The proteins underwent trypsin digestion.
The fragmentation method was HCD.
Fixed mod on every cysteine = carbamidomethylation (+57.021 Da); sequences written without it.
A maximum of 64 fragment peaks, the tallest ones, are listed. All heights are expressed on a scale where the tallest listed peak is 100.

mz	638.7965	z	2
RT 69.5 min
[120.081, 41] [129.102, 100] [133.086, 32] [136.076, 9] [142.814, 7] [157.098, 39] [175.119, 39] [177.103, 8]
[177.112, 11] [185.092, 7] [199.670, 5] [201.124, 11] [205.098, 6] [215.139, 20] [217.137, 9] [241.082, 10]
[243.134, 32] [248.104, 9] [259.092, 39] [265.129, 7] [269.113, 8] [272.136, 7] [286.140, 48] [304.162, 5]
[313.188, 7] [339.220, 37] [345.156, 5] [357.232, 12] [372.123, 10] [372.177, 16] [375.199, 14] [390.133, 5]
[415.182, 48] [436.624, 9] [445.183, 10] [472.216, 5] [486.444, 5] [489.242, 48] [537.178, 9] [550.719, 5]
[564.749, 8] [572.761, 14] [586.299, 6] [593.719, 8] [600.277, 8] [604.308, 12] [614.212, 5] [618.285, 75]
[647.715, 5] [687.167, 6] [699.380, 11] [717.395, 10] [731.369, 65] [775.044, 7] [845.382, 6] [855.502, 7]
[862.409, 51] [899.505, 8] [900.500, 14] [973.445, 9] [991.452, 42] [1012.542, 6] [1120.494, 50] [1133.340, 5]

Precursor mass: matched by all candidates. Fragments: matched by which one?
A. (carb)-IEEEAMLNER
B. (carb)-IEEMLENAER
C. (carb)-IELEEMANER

Option: B; peptide: (carb)-IEEMLENAER.

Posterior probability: 99%
Explained peaks: 129.102 = a1, 157.098 = b1, 175.119 = y1, 215.139 = internal-LE-CO, 241.082 = internal-EE-H2O, 243.134 = internal-LE, 259.092 = internal-EE, 286.140 = b2, 304.162 = y2, 372.123 = internal-EEM-H2O, 375.199 = y3, 390.133 = internal-EEM, 415.182 = b3, 472.216 = y4-NH3, 489.242 = y4, 600.277 = y5-H2O, 618.285 = y5, 731.369 = y6, 845.382 = y7-NH3, 862.409 = y7, 991.452 = y8, 1120.494 = y9